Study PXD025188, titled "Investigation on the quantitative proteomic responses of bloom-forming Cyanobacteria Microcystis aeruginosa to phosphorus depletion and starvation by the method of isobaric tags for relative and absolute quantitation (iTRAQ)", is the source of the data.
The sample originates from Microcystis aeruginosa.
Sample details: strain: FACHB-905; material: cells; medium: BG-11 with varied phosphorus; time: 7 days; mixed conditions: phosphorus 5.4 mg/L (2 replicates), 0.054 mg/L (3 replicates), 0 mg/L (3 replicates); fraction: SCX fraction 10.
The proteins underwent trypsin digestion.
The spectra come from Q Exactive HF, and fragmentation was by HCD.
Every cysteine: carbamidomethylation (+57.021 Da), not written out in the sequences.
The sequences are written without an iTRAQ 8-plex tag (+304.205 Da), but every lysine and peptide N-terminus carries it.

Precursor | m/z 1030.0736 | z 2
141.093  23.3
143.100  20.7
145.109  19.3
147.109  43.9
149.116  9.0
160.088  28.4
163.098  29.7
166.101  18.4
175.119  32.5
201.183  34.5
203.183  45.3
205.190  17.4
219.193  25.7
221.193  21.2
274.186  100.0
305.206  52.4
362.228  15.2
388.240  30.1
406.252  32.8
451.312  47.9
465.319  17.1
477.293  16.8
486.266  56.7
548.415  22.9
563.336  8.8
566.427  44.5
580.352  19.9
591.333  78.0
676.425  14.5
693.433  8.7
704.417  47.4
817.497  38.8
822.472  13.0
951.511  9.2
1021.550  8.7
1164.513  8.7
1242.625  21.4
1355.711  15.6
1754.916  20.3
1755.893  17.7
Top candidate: TANILYQEELEK
Posterior probability: 99%
PTMs: only the fixed ones | Formula: C78[13C]14H151N21[15N]2O29 | Calculated monoisotopic mass: 2058.1458 Da | Error: -6.4 ppm | Backbone bonds with an ion: 10 of 11 | Taxon: Microcystis aeruginosa | Measured neutral mass: 2058.133 Da
Assigned peaks:
y1: 451.312
y2: 580.352
y3: 693.433
y4: 822.472
y5: 951.511
y7: 1242.625
y8: 1355.711
b1: 406.252
b2: 477.293
b3: 591.333
b4: 704.417
b5: 817.497
a3: 563.336
a4: 676.425
precursor-NH3 2+: 1021.550
cleaved tag: 305.206